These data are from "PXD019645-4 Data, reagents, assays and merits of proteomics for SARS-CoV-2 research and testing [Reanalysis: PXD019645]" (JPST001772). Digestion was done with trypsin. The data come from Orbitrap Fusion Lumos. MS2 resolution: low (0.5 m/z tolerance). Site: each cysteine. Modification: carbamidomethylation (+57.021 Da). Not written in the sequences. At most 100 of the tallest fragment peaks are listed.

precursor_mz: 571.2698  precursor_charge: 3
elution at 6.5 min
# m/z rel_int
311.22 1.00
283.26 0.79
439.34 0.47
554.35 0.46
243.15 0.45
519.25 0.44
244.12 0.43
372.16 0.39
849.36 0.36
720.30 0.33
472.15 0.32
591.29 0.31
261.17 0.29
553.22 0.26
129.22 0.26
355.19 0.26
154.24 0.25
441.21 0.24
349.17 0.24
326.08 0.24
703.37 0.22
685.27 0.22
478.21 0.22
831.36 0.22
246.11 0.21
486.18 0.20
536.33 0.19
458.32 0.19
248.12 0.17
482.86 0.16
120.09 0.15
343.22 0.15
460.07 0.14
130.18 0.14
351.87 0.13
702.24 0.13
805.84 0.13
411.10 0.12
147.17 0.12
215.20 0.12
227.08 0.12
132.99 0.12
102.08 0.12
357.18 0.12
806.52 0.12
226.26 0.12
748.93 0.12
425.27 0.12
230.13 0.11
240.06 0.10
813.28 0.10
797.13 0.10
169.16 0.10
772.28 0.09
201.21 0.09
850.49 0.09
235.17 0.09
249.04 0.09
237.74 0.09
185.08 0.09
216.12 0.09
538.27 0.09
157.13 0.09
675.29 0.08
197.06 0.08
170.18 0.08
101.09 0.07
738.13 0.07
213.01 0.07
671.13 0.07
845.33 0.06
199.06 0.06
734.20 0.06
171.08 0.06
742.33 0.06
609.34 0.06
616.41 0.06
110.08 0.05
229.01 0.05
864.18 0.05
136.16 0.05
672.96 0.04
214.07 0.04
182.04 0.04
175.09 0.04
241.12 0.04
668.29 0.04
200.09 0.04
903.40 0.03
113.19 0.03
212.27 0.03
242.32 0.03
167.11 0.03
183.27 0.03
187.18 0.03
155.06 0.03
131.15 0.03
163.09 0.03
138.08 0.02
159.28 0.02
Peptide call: TNRFPSCEELETTK - very high, 99%
Modified residues: only the fixed ones | Chemical formula: C71H114N20O27S | Mass error: -0.4 ppm | Intensity explained: 25% | Bonds covered: 12 of 13 | Order taken from the database: S6-C7
What each peak is: 120.09 is F immonium | 147.17 is y1 | 175.09 is y3++ | 199.06 is b2-NH3 | 230.13 is y2-H2O | 248.12 is y2 | 349.17 is y3 | 372.16 is b3 | 425.27 is y7++ | 478.21 is y4 | 519.25 is b4 | 591.29 is y5 | 616.41 is b5 | 675.29 is a6 | 685.27 is b6-H2O | 720.30 is y6 | 748.93 is y12++ | 805.84 is y13++ | 845.33 is b7-H2O | 849.36 is y7 | 850.49 is y7 isotope